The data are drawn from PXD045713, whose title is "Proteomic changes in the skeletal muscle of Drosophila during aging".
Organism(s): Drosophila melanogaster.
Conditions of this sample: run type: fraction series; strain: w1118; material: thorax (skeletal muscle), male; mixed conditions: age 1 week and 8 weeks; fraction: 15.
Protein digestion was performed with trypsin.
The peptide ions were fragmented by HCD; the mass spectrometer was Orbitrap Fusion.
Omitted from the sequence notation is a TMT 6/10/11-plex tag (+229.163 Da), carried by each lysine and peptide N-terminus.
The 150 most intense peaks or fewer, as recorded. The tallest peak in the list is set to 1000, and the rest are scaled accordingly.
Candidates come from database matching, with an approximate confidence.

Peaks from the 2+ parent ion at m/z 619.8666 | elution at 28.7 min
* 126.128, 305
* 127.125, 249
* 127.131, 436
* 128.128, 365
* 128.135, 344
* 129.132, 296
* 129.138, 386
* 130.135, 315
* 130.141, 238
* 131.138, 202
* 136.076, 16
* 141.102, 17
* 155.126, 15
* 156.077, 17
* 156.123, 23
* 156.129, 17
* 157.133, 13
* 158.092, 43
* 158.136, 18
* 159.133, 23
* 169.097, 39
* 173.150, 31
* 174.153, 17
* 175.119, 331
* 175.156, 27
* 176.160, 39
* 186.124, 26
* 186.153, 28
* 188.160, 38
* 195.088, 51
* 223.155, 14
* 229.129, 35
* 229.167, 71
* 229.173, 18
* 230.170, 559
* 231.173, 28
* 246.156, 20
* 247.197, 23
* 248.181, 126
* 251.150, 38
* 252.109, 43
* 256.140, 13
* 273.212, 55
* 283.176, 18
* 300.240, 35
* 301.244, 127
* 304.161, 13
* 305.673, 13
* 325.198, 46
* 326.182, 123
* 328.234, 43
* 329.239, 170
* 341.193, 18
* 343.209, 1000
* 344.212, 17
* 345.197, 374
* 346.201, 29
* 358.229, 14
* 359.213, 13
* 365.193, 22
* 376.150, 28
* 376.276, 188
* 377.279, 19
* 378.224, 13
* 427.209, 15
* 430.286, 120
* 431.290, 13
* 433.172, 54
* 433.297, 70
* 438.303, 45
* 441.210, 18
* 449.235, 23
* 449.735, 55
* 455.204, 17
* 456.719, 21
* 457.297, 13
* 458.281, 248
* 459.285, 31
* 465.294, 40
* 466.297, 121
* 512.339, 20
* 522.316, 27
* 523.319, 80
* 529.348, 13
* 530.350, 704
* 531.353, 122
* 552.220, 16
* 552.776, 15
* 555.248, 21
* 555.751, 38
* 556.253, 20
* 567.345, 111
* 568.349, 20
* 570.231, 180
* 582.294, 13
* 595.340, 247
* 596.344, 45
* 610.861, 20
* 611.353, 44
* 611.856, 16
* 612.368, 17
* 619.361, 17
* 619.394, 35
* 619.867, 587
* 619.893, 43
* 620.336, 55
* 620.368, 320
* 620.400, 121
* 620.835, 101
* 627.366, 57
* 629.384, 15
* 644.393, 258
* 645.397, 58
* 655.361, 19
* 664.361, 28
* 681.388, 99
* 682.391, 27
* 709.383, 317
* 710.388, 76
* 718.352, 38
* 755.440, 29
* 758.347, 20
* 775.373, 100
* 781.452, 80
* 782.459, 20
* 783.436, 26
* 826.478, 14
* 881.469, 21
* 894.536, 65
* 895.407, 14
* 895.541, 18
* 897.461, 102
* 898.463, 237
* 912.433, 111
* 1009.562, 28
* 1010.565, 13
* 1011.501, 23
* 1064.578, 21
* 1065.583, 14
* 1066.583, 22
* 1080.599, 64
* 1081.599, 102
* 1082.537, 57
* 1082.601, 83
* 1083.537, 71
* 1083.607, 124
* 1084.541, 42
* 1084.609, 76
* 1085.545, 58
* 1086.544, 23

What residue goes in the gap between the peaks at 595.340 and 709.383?
Spacing 114.043 -> asparagine (N), residue mass 114.043.

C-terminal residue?
That is lysine (K).

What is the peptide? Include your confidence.
DLHNPGK
Conf.: very high, 99%
Could also be: -

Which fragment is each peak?
126.128,reporter ion
127.125,reporter ion
127.131,reporter ion
128.128,reporter ion
128.135,reporter ion
129.132,reporter ion
129.138,reporter ion
130.135,reporter ion
130.141,reporter ion
131.138,reporter ion
230.170,intact tag
231.173,intact tag isotope
345.197,b1
346.201,b1 isotope
365.193,int LHN
376.276,y1
377.279,y1 isotope
430.286,a2
431.290,a2 isotope
433.297,y2
458.281,b2
459.285,b2 isotope
512.339,y3-H2O
530.350,y3
531.353,y3 isotope
567.345,a3
568.349,a3 isotope
595.340,b3
596.344,b3 isotope
610.861,precursor-H2O²⁺
611.353,precursor-NH3²⁺
611.856,precursor-NH3²⁺ isotope
619.867,precursor²⁺
627.366,y4-NH3
644.393,y4
645.397,y4 isotope
681.388,a4
682.391,a4 isotope
709.383,b4
710.388,b4 isotope
781.452,y5
782.459,y5 isotope
894.536,y6
895.541,y6 isotope
Looks chimeric with: VHGPYDPAR, charge 2, m/z 620.84; its peaks: y1 175.119, y2 246.156, y3 343.209, b2 466.297, b3 523.319, b4 620.368, y6 718.352, y7 775.373, b5 783.436, b6 898.463, y8 912.433